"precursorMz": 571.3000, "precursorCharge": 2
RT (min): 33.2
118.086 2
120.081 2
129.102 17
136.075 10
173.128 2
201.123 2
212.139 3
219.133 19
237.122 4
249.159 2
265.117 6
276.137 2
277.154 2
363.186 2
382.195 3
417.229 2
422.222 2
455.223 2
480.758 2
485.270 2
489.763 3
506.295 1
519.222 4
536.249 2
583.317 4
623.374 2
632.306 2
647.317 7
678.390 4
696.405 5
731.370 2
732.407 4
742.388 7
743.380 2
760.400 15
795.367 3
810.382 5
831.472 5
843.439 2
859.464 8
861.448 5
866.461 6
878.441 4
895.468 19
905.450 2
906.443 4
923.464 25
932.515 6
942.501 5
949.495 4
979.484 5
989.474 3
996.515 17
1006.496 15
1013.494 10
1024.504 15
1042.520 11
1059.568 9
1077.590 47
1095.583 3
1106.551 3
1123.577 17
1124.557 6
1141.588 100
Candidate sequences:
  KM[+15.9949]NEKLYTV - 99%
Modifications: oxidation on M2
Formula: C50H84N12O16S
Mass error: +0.5 ppm
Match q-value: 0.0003
From protein: Sister chromatid cohesion protein PDS5 homolog B (PDS5B, Q9NTI5)
Measured neutral mass: 1140.585 Da
Fragment assignments:
118.086 2 (y1)
120.081 2 (none)
129.102 17 (none)
136.075 10 (immonium Y)
173.128 2 (none)
201.123 2 (y2-H2O)
212.139 3 (b2-CH4SO)
219.133 19 (y2)
237.122 4 (none)
249.159 2 (none)
265.117 6 (none)
276.137 2 (b2)
277.154 2 (none)
363.186 2 (none)
382.195 3 (y3)
417.229 2 (none)
422.222 2 (none)
455.223 2 (b4-CH4SO)
480.758 2 (none)
485.270 2 (NEKL internal)
489.763 3 (none)
506.295 1 (KLYT internal)
519.222 4 (b4)
536.249 2 (none)
583.317 4 (b5-CH4SO)
623.374 2 (y5)
632.306 2 (none)
647.317 7 (b5)
678.390 4 (none)
696.405 5 (b6-CH4SO)
731.370 2 (none)
732.407 4 (a6)
742.388 7 (b6-H2O)
743.380 2 (b6-NH3)
760.400 15 (b6)
795.367 3 (none)
810.382 5 (none)
831.472 5 (none)
843.439 2 (none)
859.464 8 (b7-CH4SO)
861.448 5 (none)
866.461 6 (y7)
878.441 4 (none)
895.468 19 (a7)
905.450 2 (b7-H2O)
906.443 4 (b7-NH3)
923.464 25 (b7)
932.515 6 (none)
942.501 5 (none)
949.495 4 (y8-CH4SO)
979.484 5 (none)
989.474 3 (none)
996.515 17 (a8)
1006.496 15 (b8-H2O)
1013.494 10 (y8)
1024.504 15 (b8)
1042.520 11 (none)
1059.568 9 (none)
1077.590 47 (none)
1095.583 3 (none)
1106.551 3 (none)
1123.577 17 (none)
1124.557 6 (none)
1141.588 100 (p)

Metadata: The sample: organism: Homo sapiens infected with Mycobacterium bovis BCG; strain: THP-1; material: macrophage-like cells (PMA-differentiated); treatment: infection with BCG-GFP; extract: HLA class I-bound peptides (W6/32 immunoprecipitation); fraction: pooled odd HPLC fractions. Digestion: none; peptides measured without protease treatment. Analysis was carried out on Orbitrap Fusion Lumos.